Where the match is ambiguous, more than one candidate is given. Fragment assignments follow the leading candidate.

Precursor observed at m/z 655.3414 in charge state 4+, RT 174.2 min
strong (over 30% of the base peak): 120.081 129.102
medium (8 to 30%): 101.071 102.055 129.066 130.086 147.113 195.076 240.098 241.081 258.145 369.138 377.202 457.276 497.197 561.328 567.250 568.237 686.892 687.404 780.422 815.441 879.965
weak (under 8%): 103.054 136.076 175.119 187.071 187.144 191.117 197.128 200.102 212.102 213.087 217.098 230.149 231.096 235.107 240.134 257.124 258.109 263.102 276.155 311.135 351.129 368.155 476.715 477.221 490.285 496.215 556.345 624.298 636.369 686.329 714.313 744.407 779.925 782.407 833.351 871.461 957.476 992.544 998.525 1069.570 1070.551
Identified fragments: y1 +K = 147.113 | y2 +E = 276.155 | y3 +T = 377.202 | y4 +L = 490.285 | y5 +A = 561.328 | y11²⁺ = 636.369 | y12²⁺ +T = 686.892 | y13²⁺ +D = 744.407 | y14²⁺ +A = 779.925 | y15²⁺ +A = 815.441 | y16²⁺ +E = 879.965 | b2 +QE = 258.109 | y1-H2O = 129.102 | y1-NH3 = 130.086 | y2-H2O = 258.145 | b2-H2O = 240.098 | b2-NH3 = 241.081 | b3-H2O = 368.155 | b3-NH3 = 369.138 | b4-H2O = 496.215 | b4-NH3 = 497.197 | b5-H2O = 567.250 | b5-NH3 = 568.237 | b6-H2O = 714.313 | a1 = 101.071 | int(AD) = 187.071 | int(QA) = 200.102 | int(TE-H2O) = 213.087 | int(TE) = 231.096 | int(QQ) = 257.124 | immonium E = 102.055 | immonium F = 120.081 | y14²⁺ M+1 = 780.422
Leading candidate: QEQQAFKEAADTERLALQALTEK (0.99)
PTMs: none; Calculated monoisotopic mass: 2617.3348 Da; Mass error: +0.7 ppm; Share of listed intensity explained: 74%; Protein: Cytoskeleton-associated protein 4 (CKAP4, Q07065); Protein positions: 333-355; Neutral mass: 2617.336 Da; Order not fixed by the main ion series: Q1-E2, Q3-K7, E13-Q18

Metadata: Sample from Homo sapiens. Recorded for this sample: material: fibroblast cells; treatment: interleukin 1-beta; extract: nuclear protein fraction; method: data-dependent LC-MS/MS, Q Exactive, label-free. Digestion of the proteins employed trypsin. Fragment ions were generated by HCD.